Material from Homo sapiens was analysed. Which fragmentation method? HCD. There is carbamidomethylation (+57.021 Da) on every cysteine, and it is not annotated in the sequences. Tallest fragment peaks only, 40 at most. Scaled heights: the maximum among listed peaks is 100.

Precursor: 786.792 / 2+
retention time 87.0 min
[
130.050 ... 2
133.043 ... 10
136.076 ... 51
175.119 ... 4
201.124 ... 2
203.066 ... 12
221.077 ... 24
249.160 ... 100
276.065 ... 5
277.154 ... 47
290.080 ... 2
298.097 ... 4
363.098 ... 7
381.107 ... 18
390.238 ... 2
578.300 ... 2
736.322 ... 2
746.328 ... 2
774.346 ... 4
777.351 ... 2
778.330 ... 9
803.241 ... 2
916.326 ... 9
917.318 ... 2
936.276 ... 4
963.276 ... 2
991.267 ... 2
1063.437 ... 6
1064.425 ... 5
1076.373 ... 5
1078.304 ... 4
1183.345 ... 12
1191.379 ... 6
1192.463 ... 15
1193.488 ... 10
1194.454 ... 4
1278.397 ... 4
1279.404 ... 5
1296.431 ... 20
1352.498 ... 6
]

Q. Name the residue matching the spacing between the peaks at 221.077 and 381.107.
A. Gap: 160.030 | Match: cysteine (C) with carbamidomethylation | Residue mass: 160.031

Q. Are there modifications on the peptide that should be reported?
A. Yes; deamidation on N11.

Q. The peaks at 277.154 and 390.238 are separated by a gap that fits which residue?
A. Measured gap 113.084 versus residue mass 113.084: a match to leucine or isoleucine (L/I).

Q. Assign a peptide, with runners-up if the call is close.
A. YILSCHCEECN(deam)S
ID confidence: 99%

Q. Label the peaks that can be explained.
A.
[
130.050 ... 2 ?
133.043 ... 10 imm C(cam)
136.076 ... 51 imm Y
175.119 ... 4 ?
201.124 ... 2 internal LS
203.066 ... 12 y2-18
221.077 ... 24 y2
249.160 ... 100 a2
276.065 ... 5 internal CN(deam)
277.154 ... 47 b2
290.080 ... 2 internal CE
298.097 ... 4 internal CH
363.098 ... 7 y3-18
381.107 ... 18 y3
390.238 ... 2 b3
578.300 ... 2 ?
736.322 ... 2 ?
746.328 ... 2 ?
774.346 ... 4 b6
777.351 ... 2 ?
778.330 ... 9 ?
803.241 ... 2 ?
916.326 ... 9 ?
917.318 ... 2 ?
936.276 ... 4 y7
963.276 ... 2 ?
991.267 ... 2 ?
1063.437 ... 6 b8
1064.425 ... 5 ?
1076.373 ... 5 ?
1078.304 ... 4 y8-18
1183.345 ... 12 y9
1191.379 ... 6 ?
1192.463 ... 15 b9
1193.488 ... 10 ?
1194.454 ... 4 ?
1278.397 ... 4 y10-18
1279.404 ... 5 y10-17
1296.431 ... 20 y10
1352.498 ... 6 b10
]

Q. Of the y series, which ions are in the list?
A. y2, y3, y7, y9 and y10.

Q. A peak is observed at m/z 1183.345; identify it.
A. m/z: 1183.345 | Ion: y9 | Description: the last 9 residues (SCHCEECNS), charge 1+

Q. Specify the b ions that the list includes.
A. b2, b3, b6, b8, b9 and b10.

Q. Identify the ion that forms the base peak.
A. The ion observed at m/z 249.160 is a2. It represents the first 2 residues (YI), charge 1+, minus CO.